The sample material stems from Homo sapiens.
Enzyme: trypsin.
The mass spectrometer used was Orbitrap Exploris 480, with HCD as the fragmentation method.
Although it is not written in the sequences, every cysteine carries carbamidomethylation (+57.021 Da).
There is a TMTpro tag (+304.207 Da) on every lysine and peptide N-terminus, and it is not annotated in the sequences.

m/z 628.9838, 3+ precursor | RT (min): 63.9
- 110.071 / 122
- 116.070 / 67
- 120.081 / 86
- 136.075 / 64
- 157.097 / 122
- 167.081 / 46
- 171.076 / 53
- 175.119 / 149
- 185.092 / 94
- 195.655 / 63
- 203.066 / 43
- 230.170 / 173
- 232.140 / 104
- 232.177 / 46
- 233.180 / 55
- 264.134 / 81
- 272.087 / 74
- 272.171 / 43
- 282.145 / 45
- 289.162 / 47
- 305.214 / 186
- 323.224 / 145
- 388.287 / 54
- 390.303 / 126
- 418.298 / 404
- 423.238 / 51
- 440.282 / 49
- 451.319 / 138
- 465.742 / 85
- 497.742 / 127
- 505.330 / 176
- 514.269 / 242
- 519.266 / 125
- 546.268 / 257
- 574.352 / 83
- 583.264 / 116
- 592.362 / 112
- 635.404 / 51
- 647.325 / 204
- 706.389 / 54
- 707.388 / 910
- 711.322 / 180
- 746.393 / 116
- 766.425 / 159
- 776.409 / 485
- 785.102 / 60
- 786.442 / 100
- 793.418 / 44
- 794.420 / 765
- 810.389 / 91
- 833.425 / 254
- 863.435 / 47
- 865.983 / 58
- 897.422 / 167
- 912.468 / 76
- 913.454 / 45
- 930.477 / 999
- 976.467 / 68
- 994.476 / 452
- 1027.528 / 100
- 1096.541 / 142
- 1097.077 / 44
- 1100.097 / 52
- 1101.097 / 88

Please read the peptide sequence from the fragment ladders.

For the precursor at m/z 628.9838 in charge state 3+, the neutral mass is 1883.930 Da.

We read the y series from the C-terminus, starting from water plus a proton (19.018):
y1 175.119: +156.101 = R
y2 289.162: +114.043 = N
y4 583.264: +294.102 = possibly F + M(+15.99), or M + Y (order not shown)
y5 711.322: +128.058 = Q
y6 810.389: +99.067 = V
y7 897.422: +87.033 = S
y8 994.476: +97.054 = P
Gap from the last y ion to MH+: 890.46 = residues not identified by this step

Reading from the N-terminal end, the b series starts at a proton (1.007):
b1 418.298: +417.291 = L/I with the terminal +304.21
b2 505.330: +87.032 = S
b3 592.362: +87.032 = S
b4 707.388: +115.026 = D
b5 794.420: +87.032 = S

The complement of y 994.476 lies 97.05 from b 794.420: P

From these steps alone: LSSDSPPSVQ[294.102]NR. L = Leu or Ile.

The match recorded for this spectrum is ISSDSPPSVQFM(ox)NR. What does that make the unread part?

- FM(ox): calculated 294.104, observed 294.102
Peptide mass: 1883.937 Da (calculated).

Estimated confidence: 99%
Matched peaks: y1 175.12, y2 289.16, y4 583.26, y5 711.32, y6 810.39, y7 897.42, y8 994.48, y8(2+) 497.74, y9(2+) 546.27, b1 418.30, b2 505.33, b3 592.36, b4 707.39, b5 794.42, y4-64 519.27, y5-64 647.33, y6-64 746.39, y7-64 833.43, y8-64 930.48, y8-18 976.47, y8-64(2+) 465.74, y9-64 1027.53, y9-64(2+) 514.27, b3-18 574.35, b5-18 776.41, a1 390.30, a5 766.43, SP-28 internal 157.10, SP-18 internal 167.08, SP internal 185.09, SD internal 203.07, SPP-18 internal 264.13, SPP internal 282.15, immonium F 120.08, tag ion 305.21